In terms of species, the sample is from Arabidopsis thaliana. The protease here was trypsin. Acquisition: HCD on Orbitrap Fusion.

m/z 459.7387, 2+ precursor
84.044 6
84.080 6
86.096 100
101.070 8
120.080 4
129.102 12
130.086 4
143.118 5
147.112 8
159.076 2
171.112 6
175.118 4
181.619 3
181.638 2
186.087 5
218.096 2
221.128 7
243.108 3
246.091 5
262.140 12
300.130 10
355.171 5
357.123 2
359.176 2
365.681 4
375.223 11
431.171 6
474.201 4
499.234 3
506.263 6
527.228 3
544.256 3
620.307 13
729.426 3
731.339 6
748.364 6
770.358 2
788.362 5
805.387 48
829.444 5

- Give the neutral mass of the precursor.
  917.463 Da [(m/z − 1.00728) × 2].

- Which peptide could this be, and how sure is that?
  IGQNMLDK, 0.99

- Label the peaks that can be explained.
  84.044 → Q-NH3 immonium
84.080 → K-NH3 immonium
86.096 → L/I immonium
101.070 → Q immonium
129.102 → y1-H2O
130.086 → y1-NH3
143.118 → a2
147.112 → y1
171.112 → b2
186.087 → int GQ
218.096 → int NM-CO
243.108 → int QN
246.091 → int NM
262.140 → y2
300.130 → int GQN
359.176 → int NML
365.681 → y6-H2O^2
375.223 → y3
431.171 → int GQNM
474.201 → int NMLD
506.263 → y4
527.228 → b5-NH3
544.256 → b5
620.307 → y5
731.339 → y6-NH3
748.364 → y6
788.362 → y7-NH3
805.387 → y7

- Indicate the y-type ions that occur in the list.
  y1, y2, y3, y4, y5, y6 and y7.

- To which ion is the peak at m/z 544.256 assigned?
  For m/z 544.256, the assignment is b5: the first 5 residues (IGQNM), charge 1+.